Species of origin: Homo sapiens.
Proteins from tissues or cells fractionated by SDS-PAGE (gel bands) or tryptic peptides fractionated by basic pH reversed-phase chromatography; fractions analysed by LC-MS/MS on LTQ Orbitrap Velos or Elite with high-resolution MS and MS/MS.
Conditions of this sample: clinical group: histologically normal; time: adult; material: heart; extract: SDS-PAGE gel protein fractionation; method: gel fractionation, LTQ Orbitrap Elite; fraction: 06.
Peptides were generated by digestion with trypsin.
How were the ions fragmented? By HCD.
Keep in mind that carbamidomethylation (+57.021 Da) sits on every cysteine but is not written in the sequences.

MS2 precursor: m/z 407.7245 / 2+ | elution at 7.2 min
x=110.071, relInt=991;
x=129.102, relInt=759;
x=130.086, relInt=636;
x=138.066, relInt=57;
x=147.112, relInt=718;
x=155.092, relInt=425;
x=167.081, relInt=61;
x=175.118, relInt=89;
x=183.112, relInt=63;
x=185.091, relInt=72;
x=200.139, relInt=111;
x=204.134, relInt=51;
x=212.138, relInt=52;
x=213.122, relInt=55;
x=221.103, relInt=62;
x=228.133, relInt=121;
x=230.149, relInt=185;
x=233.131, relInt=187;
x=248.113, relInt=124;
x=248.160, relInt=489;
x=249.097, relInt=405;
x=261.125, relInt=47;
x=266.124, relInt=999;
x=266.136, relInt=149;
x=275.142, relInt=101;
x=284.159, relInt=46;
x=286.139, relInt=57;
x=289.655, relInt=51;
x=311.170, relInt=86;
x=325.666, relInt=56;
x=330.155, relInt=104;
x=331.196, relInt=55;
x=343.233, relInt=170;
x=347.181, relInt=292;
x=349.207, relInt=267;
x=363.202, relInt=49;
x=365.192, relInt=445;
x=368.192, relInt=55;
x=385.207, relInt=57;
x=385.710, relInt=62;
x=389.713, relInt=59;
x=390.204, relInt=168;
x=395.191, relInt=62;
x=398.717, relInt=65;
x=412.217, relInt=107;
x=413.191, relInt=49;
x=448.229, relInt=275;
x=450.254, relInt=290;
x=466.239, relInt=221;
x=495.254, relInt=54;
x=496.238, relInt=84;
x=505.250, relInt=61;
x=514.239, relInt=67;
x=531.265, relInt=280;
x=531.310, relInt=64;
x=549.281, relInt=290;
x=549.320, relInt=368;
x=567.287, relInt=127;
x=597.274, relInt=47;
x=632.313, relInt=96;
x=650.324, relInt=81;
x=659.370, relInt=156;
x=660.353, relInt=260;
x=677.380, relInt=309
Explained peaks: 110.07 imm(H); 129.10 y1-H2O+; 130.09 y1-NH3+; 147.11 y1+; 200.14 internal QV-CO; 228.13 internal QV; 230.15 y2-H2O+; 248.11 b2-H2O+; 248.16 y2+; 249.10 b2-NH3+; 266.12 b2+; 275.14 b5-H2O++; 325.67 b6-H2O++; 331.20 y3-H2O+; 347.18 b3-H2O+; 349.21 y3+; 365.19 b3+; 398.72 p-H2O++; 448.23 b4-H2O+; 450.25 y4+; 466.24 b4+; 531.31 y5-H2O+; 549.28 b5-H2O+; 549.32 y5+; 567.29 b5+; 650.32 b6-H2O+; 659.37 y6-H2O+; 660.35 y6-NH3+; 677.38 y6+
Candidates:
1. HQVTTTK (prob. 99%)
Modified residues: none
Elemental formula: C34H59N11O12
Mass error: -0.0 ppm
Intensity explained: 74%
Source protein: Titin (TTN, Q8WZ42)
Location: 33534-33540
Neutral mass: 813.434 Da